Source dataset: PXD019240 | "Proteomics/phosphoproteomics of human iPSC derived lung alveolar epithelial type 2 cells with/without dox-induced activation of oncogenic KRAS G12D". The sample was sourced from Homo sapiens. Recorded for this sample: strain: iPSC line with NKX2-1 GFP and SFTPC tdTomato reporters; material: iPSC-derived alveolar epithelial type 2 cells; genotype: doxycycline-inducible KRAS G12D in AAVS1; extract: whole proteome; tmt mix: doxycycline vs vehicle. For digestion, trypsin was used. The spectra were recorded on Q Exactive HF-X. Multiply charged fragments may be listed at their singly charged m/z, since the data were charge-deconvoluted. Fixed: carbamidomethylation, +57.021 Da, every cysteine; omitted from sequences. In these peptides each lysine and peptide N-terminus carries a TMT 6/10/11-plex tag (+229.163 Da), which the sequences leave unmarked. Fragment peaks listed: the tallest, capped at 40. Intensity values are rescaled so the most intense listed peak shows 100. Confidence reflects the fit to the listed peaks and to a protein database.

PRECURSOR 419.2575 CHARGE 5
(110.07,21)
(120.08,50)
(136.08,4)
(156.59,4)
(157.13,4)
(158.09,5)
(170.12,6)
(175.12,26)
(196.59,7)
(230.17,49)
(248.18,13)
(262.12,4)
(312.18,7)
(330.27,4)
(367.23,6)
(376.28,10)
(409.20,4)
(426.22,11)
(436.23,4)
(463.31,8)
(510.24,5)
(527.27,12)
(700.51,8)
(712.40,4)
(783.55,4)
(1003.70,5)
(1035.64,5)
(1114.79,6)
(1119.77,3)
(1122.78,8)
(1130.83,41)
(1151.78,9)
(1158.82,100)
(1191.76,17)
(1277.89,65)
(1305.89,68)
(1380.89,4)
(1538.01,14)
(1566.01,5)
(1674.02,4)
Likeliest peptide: LKTKFPYTNHR
Match confidence: 0.99
Modified residues: only the fixed ones; Precursor error: -2.4 ppm; Intensity explained: 79%; Backbone bonds with an ion: 7 of 10; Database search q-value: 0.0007; Organism: Homo sapiens; Neutral mass: 2091.251 Da; Stretches of unproven order: L1-K2, T3-K4, P6-Y7
Peak labels: 110.07 -> H immonium; 120.08 -> F immonium; 136.08 -> Y immonium; 156.59 -> y2^2; 158.09 -> y1-NH3; 175.12 -> y1; 230.17 -> whole tag; 312.18 -> y2; 409.20 -> y3-NH3; 426.22 -> y3; 510.24 -> y4-NH3; 527.27 -> y4; 700.51 -> b2; 783.55 -> b3-H2O; 1130.83 -> a4; 1158.82 -> b4; 1277.89 -> a5; 1305.89 -> b5; 1538.01 -> a7; 1566.01 -> b7